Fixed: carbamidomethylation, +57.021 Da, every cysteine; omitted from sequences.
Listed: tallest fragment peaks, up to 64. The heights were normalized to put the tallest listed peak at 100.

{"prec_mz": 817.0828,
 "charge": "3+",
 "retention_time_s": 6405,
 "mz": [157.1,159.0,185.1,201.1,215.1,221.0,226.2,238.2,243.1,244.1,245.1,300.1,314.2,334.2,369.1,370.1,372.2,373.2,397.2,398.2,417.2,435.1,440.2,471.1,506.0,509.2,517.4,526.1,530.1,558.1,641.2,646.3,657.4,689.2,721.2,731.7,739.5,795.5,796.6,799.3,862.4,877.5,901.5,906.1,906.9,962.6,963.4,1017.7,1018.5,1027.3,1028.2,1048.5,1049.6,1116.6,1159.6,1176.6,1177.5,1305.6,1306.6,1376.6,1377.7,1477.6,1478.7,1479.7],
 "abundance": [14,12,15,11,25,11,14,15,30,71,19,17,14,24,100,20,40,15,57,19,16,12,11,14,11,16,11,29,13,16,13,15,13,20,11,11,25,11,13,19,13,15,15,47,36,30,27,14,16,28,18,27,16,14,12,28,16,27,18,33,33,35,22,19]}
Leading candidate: ETAIE[Dehydrated]LGYLTAEQFDEWVKPK
ID confidence: 50%
Competing matches: ET[Dehydrated]AIELGYLTAEQFDEWVKPK 20%; E[Dehydrated]TAIELGYLTAEQFDEWVKPK 15%
Source protein: Fumarate hydratase, mitochondrial (FH, P07954)
Protein positions: 484-504
Taxon: Homo sapiens
Fragment ions for the leading candidate: y2 at 244.1, b4-H2O at 397.2, y15 2+ at 906.1, y3 at 372.2, y12 at 1477.6, y11 at 1376.6, y11 13C at 1377.7, y16 2+ at 962.6, b5 at 526.1, y9 at 1176.6, y10 at 1305.6, y8 at 1048.5, y12 2+ at 739.5, y12 13C at 1478.7, y11 2+ at 689.2, b4-H2O 13C at 398.2, y10 13C at 1306.6, y9 13C at 1177.5, y8 13C at 1049.6, y14 2+ at 877.5, y7 at 901.5, y2-H2O at 226.2, y4 at 471.1, y5 at 657.4, Imm-W at 159.0

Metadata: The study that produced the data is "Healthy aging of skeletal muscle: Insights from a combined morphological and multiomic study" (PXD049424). The specimen is from Homo sapiens. The sample: material: skeletal muscle biopsy; clinical group: healthy (no neuromuscular disorder); extract: whole tissue protein lysate, tryptic digest. The proteins had been digested by trypsin. MS/MS on Orbitrap Fusion Lumos, fragmentation by HCD. Low-resolution MS/MS; allow 0.5 m/z on fragment masses.